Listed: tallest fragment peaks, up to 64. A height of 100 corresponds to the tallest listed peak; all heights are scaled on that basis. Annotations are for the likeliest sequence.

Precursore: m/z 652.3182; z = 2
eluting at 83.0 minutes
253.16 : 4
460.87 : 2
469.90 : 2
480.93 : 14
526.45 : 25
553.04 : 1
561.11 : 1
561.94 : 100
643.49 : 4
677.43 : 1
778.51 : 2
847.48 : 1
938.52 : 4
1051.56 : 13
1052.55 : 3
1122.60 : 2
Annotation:
526.45  y4
1051.56  b6
938.52  b5
253.16  y2
643.49  p-H2O++
1052.55  b6 M+1
778.51  b4
1122.60  b7
677.43  b3
Assignment: (tmtpro)-GEWTC(cam)IAY
ID confidence: secure, 99%
Lower-ranked matches: none found
Modified residues: a TMTpro tag on the N-terminus and carbamidomethylation on C5; Calculated monoisotopic mass: 1302.6239 Da; Intensity explained: 32%; Bonds covered: 5 of 7; Organism: Homo sapiens

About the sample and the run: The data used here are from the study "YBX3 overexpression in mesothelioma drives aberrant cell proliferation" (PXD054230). The sample is from Homo sapiens. The sample: material: cultured cells; extract: OOPS interface (RNA-bound proteins); mixed conditions: mesothelioma patient-derived cell lines 7T, 8T, 13T and healthy primary control cells. The sample was digested using trypsin. Mass spectrometer Orbitrap Fusion Lumos, fragmentation CID. Fragment m/z values are accurate only to about 0.5.